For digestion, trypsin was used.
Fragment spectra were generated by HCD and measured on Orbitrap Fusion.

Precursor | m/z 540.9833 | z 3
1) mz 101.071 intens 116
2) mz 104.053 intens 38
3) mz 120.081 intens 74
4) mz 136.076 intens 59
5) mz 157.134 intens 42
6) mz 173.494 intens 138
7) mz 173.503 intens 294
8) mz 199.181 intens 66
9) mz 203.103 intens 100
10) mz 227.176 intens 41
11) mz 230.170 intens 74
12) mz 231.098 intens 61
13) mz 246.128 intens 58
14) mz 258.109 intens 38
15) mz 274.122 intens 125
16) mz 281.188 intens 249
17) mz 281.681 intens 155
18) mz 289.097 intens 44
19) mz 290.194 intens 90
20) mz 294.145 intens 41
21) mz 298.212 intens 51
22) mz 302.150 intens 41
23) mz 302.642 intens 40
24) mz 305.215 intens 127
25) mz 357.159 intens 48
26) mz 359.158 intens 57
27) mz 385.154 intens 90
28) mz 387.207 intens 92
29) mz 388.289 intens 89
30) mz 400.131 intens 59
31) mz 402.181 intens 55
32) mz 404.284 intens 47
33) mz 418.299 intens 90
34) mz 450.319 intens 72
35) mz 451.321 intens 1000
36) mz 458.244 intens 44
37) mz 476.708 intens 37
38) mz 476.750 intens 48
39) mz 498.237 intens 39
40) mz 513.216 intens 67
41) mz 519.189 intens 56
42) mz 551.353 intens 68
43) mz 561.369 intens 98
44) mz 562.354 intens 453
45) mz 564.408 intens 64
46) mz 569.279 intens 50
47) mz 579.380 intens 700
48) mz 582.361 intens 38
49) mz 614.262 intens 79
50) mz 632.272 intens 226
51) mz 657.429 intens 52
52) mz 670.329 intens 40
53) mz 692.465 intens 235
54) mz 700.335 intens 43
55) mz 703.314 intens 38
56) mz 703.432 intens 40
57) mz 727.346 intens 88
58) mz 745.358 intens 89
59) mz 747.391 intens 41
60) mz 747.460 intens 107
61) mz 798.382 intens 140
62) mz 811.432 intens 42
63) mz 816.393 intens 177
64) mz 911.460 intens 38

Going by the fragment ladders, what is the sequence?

Neutral precursor mass: 1619.928 Da, from m/z 540.9833 at charge 3+.

y ions: C-terminus first, starting mass water plus a proton (19.018):
y1 451.321: +432.303 = K(+304.21)
y2 579.380: +128.059 = Q
y3 692.465: +113.085 = L/I
From the final y ion to the whole peptide (MH+): 928.47 = an unassigned stretch

b series, N-terminal residue first, counted from a proton (1.007):
b2 231.098: +230.091 = possibly E + T, or M + V
b3 359.158: +128.060 = Q
b4 519.189: +160.031 = C(+57.02)
b5 632.272: +113.083 = L/I
b6 745.358: +113.086 = L/I
b7 816.393: +71.035 = A

Across the two ladders, b 816.393 to the complement of y 692.465: 113.08 = L/I

These singly charged ions give only part of the sequence: [230.091]QC(+57.02)LLALLQK(+304.21). L stands for leucine or isoleucine, which have the same mass.

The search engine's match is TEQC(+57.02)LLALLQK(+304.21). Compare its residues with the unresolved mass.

230.091 Da is TE, whose residues add up to 230.090.
Peptide mass: 1619.924 Da (calculated).

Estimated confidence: high, 99%
Identified fragments: 101.071 is immonium Q | 199.181 is int(LL-CO) | 203.103 is a2 | 227.176 is int(LL) | 231.098 is b2 | 246.128 is int(C(+57.02)L-CO) | 258.109 is int(EQ) | 274.122 is int(C(+57.02)L) | 281.681 is y2-NH3++ | 289.097 is int(QC(+57.02)) | 290.194 is y2++ | 298.212 is int(LLA) | 305.215 is cleaved tag | 359.158 is b3 | 387.207 is int(C(+57.02)LL) | 402.181 is int(QC(+57.02)L) | 451.321 is y1 | 458.244 is int(C(+57.02)LLA) | 519.189 is b4 | 561.369 is y2-H2O | 562.354 is y2-NH3 | 579.380 is y2 | 614.262 is b5-H2O | 632.272 is b5 | 692.465 is y3 | 727.346 is b6-H2O | 745.358 is b6 | 798.382 is b7-H2O | 816.393 is b7 | 911.460 is b8-H2O